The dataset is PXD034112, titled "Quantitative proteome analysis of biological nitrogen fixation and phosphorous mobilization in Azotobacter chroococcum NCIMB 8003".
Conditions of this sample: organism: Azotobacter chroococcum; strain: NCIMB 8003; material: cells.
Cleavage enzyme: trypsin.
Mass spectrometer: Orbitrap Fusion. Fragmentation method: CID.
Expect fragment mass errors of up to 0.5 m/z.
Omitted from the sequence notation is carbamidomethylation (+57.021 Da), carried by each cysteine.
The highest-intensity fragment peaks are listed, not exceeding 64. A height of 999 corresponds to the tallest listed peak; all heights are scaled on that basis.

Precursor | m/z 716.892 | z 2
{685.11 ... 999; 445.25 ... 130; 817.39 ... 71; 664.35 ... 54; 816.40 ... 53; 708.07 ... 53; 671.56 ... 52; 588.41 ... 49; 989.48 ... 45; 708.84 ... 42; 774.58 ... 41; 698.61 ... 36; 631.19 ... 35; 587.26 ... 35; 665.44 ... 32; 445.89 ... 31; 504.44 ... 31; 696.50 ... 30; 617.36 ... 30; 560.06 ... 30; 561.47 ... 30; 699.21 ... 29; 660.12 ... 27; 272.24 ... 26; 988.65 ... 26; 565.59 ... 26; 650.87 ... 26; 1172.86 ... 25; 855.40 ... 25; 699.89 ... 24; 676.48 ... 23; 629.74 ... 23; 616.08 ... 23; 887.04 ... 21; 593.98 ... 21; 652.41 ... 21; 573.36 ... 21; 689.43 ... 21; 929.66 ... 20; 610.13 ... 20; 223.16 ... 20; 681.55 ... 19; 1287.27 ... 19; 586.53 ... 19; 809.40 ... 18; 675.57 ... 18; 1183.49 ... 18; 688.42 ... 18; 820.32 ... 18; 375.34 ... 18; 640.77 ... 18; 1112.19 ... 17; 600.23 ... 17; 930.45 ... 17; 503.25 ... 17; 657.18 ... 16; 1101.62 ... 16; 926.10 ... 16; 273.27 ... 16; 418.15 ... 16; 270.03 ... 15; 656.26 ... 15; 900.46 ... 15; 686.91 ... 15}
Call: M[Oxidation]INEIKKDAQAR
Estimated confidence: 0.99
Formula: C59H105N19O20S; Cleavages seen: 4 of 11; Neutral mass: 1431.769 Da
What each peak is: 445.25 -> y4, 504.44 -> b4, 617.36 -> b5, 708.07 -> prec-18^2, 816.40 -> y7, 855.40 -> b7-18, 929.66 -> y8, 988.65 -> b8, 1172.86 -> y10